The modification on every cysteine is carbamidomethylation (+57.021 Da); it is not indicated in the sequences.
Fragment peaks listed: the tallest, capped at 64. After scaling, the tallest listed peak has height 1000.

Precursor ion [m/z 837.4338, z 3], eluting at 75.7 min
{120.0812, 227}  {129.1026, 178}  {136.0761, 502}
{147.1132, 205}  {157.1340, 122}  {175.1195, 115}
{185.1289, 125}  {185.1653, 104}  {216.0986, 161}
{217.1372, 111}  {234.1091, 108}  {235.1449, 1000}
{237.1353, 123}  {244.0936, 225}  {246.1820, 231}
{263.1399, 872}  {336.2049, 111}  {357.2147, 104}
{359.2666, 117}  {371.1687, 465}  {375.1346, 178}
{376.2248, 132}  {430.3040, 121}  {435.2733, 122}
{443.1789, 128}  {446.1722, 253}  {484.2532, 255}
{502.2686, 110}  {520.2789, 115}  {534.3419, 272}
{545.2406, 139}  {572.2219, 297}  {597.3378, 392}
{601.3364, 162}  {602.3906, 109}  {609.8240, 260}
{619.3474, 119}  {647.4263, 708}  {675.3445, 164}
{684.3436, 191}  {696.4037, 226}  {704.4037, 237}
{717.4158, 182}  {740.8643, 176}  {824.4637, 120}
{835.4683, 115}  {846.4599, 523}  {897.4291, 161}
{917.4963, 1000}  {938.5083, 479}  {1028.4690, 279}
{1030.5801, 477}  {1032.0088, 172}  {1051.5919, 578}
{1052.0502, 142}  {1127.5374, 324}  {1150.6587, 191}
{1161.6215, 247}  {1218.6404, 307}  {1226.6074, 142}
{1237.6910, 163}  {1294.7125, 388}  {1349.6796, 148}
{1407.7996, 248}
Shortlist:
#1 VHVVVIPTDEEMMIAEDTAAIVK 99%
Chemical formula: C110H184N26O36S2
Monoisotopic mass: 2509.2808 Da
Error: -0.5 ppm
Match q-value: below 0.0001
Residues the ladder does not order: V1-H2, P7-E11, T18-A19
Ion assignments: y1 at 147.1132, y2 at 246.1820, y3 at 359.2666, y4 at 430.3040, y6 at 602.3906, y7 at 717.4158, y8 at 846.4599, y9 at 917.4963, y10 at 1030.5801, y11 at 1161.6215, b2 at 237.1353, b3 at 336.2049, b4 at 435.2733, b5 at 534.3419, b6 at 647.4263, b11 at 1218.6404, b11++ at 609.8240, b12 at 1349.6796, b12++ at 675.3445, b13++ at 740.8643, y1-H2O at 129.1026, internal TAAI at 357.2147, internal PTDE at 443.1789, internal PTDEE at 572.2219

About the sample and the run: The sample: organism: mouse cecal microbiota; treatment: 100% U-13C glucose labelling; medium: deoxygenated M9 medium with 0.3 g/L sodium thioglycolate; setting: anaerobic incubation. Proteins were digested with trypsin. The fragmentation method was HCD, and the measurements were made on Orbitrap Fusion Lumos.